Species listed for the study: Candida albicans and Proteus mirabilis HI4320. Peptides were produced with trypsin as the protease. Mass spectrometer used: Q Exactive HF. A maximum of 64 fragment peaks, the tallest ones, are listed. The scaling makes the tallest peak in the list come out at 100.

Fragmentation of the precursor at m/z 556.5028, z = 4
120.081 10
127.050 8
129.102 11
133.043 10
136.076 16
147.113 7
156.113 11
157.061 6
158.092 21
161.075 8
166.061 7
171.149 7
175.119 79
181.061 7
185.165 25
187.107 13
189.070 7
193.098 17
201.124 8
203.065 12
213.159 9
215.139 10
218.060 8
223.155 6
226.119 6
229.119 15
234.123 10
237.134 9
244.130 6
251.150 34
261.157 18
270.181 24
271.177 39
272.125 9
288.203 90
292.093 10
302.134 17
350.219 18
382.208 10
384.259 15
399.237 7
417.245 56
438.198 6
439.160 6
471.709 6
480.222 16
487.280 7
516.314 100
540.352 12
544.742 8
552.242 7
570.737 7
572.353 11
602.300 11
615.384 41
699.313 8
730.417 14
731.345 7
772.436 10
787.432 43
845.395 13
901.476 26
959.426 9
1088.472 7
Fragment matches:
mz,ion
133.043,immonium C(cam)
158.092,y1-NH3
161.075,int GM-CO
175.119,y1
189.070,int GM
201.124,int VE-CO
218.060,int C[Carbamidomethyl]G
223.155,a2
229.119,int VE
237.134,int HV
251.150,b2
271.177,y2-NH3
272.125,int GDV
288.203,y2
350.219,b3
399.237,y3-H2O
417.245,y3
471.709,b8-NH3++
480.222,b8++
487.280,b4
516.314,y4
544.742,b9++
552.242,p-NH3++++
602.300,b5
615.384,y5
730.417,y6
731.345,b6
787.432,y7
845.395,b7
959.426,b8
1088.472,b9
Assignment: LHVHDENNEC[Carbamidomethyl]GMGDVVEIR (confidence 99%)
Mods: carbamidomethylation on C10 | Formula: C90H143N29O33S2 | Calculated monoisotopic mass: 2221.9845 Da | Share of listed intensity explained: 65% | Backbone bonds with an ion: 15 of 18 | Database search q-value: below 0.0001 | Residues whose order the peaks leave open: L1-H2, C10-M12